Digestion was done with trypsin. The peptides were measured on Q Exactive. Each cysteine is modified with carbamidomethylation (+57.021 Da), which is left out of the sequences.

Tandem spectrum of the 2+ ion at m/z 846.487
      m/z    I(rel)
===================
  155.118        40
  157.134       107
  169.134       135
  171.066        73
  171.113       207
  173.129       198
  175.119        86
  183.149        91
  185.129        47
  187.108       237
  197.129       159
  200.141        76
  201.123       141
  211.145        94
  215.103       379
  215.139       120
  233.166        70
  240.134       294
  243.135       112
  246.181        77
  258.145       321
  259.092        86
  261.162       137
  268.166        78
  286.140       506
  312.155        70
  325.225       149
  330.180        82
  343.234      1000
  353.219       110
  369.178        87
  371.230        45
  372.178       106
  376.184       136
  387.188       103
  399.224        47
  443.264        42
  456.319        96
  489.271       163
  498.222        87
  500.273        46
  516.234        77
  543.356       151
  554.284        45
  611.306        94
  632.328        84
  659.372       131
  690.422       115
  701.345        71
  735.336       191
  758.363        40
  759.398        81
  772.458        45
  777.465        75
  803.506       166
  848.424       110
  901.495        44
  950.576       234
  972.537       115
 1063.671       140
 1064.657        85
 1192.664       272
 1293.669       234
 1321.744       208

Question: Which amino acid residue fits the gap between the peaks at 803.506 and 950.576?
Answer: With a residue mass of 147.068, phenylalanine (F) matches the gap of 147.070.

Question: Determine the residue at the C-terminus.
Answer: That is lysine (K).

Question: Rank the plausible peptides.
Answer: IGSIEEIFLFSIPVK (fairly high) or IGSLEEIFLFSLPVK (very low)
Mass alone cannot separate the I and L versions.

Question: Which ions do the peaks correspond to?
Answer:
- y2, 246.181
- y3, 343.234
- y4, 456.319
- y5, 543.356
- y6, 690.422
- y7, 803.506
- y8, 950.576
- y11, 1321.744
- b2, 171.113
- b3, 258.145
- b4, 371.230
- b5, 500.273
- y3-H2O, 325.225
- b3-H2O, 240.134
- b4-H2O, 353.219
- b6-H2O, 611.306
- internal-IEE, 372.178
- internal-GSIE, 387.188